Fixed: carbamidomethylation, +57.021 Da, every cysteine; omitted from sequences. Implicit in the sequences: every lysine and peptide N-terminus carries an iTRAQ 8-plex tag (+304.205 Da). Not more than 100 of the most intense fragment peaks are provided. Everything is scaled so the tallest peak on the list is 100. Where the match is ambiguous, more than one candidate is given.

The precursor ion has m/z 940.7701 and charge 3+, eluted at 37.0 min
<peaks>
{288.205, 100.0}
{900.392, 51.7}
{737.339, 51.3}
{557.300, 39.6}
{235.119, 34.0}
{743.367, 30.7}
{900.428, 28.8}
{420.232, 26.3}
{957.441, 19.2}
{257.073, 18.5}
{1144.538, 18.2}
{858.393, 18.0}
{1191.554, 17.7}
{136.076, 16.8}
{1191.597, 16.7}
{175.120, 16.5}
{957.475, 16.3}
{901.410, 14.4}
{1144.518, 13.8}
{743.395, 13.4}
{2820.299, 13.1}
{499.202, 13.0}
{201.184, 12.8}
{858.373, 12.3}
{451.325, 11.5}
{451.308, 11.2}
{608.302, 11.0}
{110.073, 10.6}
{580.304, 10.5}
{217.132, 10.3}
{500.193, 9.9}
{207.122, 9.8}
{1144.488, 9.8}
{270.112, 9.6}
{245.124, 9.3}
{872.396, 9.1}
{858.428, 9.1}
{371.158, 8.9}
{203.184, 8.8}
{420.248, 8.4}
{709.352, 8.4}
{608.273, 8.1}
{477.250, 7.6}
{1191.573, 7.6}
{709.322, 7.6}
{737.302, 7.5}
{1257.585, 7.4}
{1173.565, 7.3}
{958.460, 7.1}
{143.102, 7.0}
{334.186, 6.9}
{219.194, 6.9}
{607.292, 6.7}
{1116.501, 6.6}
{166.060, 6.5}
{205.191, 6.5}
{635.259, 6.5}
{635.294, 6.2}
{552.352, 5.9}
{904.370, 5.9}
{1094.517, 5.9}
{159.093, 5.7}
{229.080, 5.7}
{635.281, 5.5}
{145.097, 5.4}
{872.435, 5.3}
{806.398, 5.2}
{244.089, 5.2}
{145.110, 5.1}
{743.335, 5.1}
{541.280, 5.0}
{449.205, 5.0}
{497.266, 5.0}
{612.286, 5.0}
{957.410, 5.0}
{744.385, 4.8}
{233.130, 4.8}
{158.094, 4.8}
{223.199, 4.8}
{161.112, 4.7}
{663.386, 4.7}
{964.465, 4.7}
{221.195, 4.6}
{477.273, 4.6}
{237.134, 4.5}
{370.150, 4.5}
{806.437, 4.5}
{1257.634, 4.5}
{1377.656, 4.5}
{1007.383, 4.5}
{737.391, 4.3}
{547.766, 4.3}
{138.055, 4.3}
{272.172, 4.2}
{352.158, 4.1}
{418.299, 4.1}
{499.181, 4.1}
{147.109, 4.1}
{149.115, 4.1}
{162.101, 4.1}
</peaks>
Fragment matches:
175.120 → y1
288.205 → y2
557.300 → y5
743.367 → y7
858.393 → y8
957.475 → y9
1094.517 → y10
547.766 → y10++
1191.573 → y11
1377.656 → y13
420.232 → b1
608.302 → b3
737.339 → b4
900.392 → b5
1144.538 → b7
1257.634 → b8
158.094 → y1-NH3
1173.565 → y11-H2O
580.304 → a3
709.352 → a4
2820.299 → prec
207.122 → internal PH-CO
235.119 → internal PH
237.134 → internal HV
334.186 → internal PHV
635.281 → internal PHVDGE
110.073 → immonium H
136.076 → immonium Y
Proposed sequence: DGMEYPFIGEGEPHVDGEPGDLR, probability 99%
PTMs: only the fixed ones
Elemental formula: C116[13C]7H182N31[15N]O42S
Calculated monoisotopic mass: 2819.3015 Da
Precursor error: -4.6 ppm
Matched intensity: 49%
Bonds covered: 15 of 22
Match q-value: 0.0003
Taxon: Felis catus
Order not shown by the fragments: G2-M3, P6-F7, G9-E10, G11-E12, G17-E18, P19-D21

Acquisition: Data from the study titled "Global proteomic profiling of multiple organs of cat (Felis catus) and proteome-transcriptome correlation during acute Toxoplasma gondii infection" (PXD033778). The sample derives from Felis catus. The sample: time: 7 days post-infection. Digestion of the proteins employed trypsin. MS instrument: TripleTOF 5600.